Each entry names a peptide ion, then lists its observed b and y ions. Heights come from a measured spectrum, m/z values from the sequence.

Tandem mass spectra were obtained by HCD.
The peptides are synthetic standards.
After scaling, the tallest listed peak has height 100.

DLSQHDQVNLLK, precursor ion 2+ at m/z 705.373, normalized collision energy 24
MZ 147.113; abundance 28; ion y1
MZ 229.118; abundance 19; ion b2
MZ 260.197; abundance 28; ion y2
MZ 316.150; abundance 6; ion b3
MZ 373.281; abundance 9; ion y3
MZ 444.209; abundance 4; ion b4
MZ 462.215; abundance 2; ion b8 2+
MZ 483.772; abundance 17; ion y8 2+
MZ 487.324; abundance 15; ion y4
MZ 519.236; abundance 26; ion b9 2+
MZ 547.801; abundance 15; ion y9 2+
MZ 575.778; abundance 37; ion b10 2+
MZ 581.268; abundance 18; ion b5
MZ 586.392; abundance 7; ion y5
MZ 591.317; abundance 100; ion y10 2+
MZ 632.320; abundance 6; ion b11 2+
MZ 647.859; abundance 65; ion y11 2+
MZ 696.295; abundance 17; ion b6
MZ 714.451; abundance 15; ion y6
MZ 824.353; abundance 9; ion b7
MZ 829.478; abundance 29; ion y7
MZ 923.422; abundance 17; ion b8
MZ 966.537; abundance 42; ion y8
MZ 1037.465; abundance 18; ion b9
MZ 1094.595; abundance 6; ion y9
MZ 1150.549; abundance 31; ion b10
MZ 1181.627; abundance 9; ion y10
MZ 1263.633; abundance 25; ion b11

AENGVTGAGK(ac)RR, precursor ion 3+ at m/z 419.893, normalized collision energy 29
MZ 175.119; abundance 4; ion y1
MZ 201.087; abundance 14; ion b2
MZ 343.706; abundance 6; ion y6 2+
MZ 394.230; abundance 25; ion y7 2+
MZ 443.764; abundance 7; ion y8 2+
MZ 472.275; abundance 33; ion y9 2+
MZ 529.297; abundance 100; ion y10 2+
MZ 593.818; abundance 13; ion y11 2+
MZ 787.453; abundance 2; ion y7

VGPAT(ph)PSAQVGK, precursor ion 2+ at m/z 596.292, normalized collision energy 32
MZ 147.113; abundance 27; ion y1
MZ 157.097; abundance 6; ion b2
MZ 204.134; abundance 28; ion y2
MZ 254.150; abundance 8; ion b3
MZ 303.203; abundance 14; ion y3
MZ 325.187; abundance 4; ion b4
MZ 343.695; abundance 4; ion y7 2+
MZ 431.261; abundance 3; ion y4
MZ 502.298; abundance 6; ion y5
MZ 518.247; abundance 68; ion y10 2+
MZ 546.758; abundance 30; ion y11 2+
MZ 589.330; abundance 9; ion y6
MZ 686.383; abundance 100; ion y7
MZ 867.397; abundance 8; ion y8
MZ 938.434; abundance 10; ion y9
MZ 1035.487; abundance 4; ion y10

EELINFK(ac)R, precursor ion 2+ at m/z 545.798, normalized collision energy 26
MZ 175.119; abundance 6; ion y1
MZ 259.092; abundance 24; ion b2
MZ 345.224; abundance 8; ion y2
MZ 360.214; abundance 7; ion y5 2+
MZ 372.177; abundance 15; ion b3
MZ 416.756; abundance 6; ion y6 2+
MZ 485.261; abundance 2; ion b4
MZ 492.293; abundance 22; ion y3
MZ 606.336; abundance 100; ion y4
MZ 719.420; abundance 42; ion y5
MZ 832.504; abundance 27; ion y6

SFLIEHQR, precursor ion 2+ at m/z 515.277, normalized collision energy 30
MZ 175.119; abundance 13; ion y1
MZ 235.108; abundance 79; ion b2
MZ 285.143; abundance 4; ion y4 2+
MZ 303.178; abundance 16; ion y2
MZ 341.685; abundance 19; ion y5 2+
MZ 348.192; abundance 41; ion b3
MZ 398.227; abundance 44; ion y6 2+
MZ 440.236; abundance 43; ion y3
MZ 461.276; abundance 3; ion b4
MZ 471.761; abundance 11; ion y7 2+
MZ 569.279; abundance 91; ion y4
MZ 682.363; abundance 100; ion y5
MZ 727.377; abundance 1; ion b6
MZ 795.447; abundance 72; ion y6

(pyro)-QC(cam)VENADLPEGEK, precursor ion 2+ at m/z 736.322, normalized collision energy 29
MZ 147.113; abundance 9; ion y1
MZ 272.070; abundance 59; ion b2
MZ 333.177; abundance 15; ion y3
MZ 371.138; abundance 44; ion b3
MZ 462.219; abundance 5; ion y4
MZ 500.181; abundance 13; ion b4
MZ 559.272; abundance 100; ion y5
MZ 614.224; abundance 6; ion b5
MZ 672.356; abundance 31; ion y6
MZ 685.261; abundance 35; ion b6
MZ 787.383; abundance 34; ion y7
MZ 800.288; abundance 4; ion b7
MZ 858.420; abundance 28; ion y8
MZ 972.463; abundance 27; ion y9
MZ 1101.506; abundance 18; ion y10

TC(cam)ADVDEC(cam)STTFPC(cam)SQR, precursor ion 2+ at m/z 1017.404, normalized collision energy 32
MZ 175.119; abundance 4; ion y1
MZ 262.086; abundance 23; ion b2
MZ 333.123; abundance 9; ion b3
MZ 390.210; abundance 4; ion y3
MZ 448.150; abundance 21; ion b4
MZ 547.218; abundance 4; ion b5
MZ 550.240; abundance 3; ion y4
MZ 647.293; abundance 100; ion y5
MZ 662.245; abundance 3; ion b6
MZ 791.288; abundance 3; ion b7
MZ 794.361; abundance 28; ion y6
MZ 895.409; abundance 11; ion y7
MZ 996.457; abundance 16; ion y8
MZ 1083.489; abundance 15; ion y9
MZ 1243.519; abundance 16; ion y10
MZ 1372.562; abundance 10; ion y11
MZ 1487.589; abundance 19; ion y12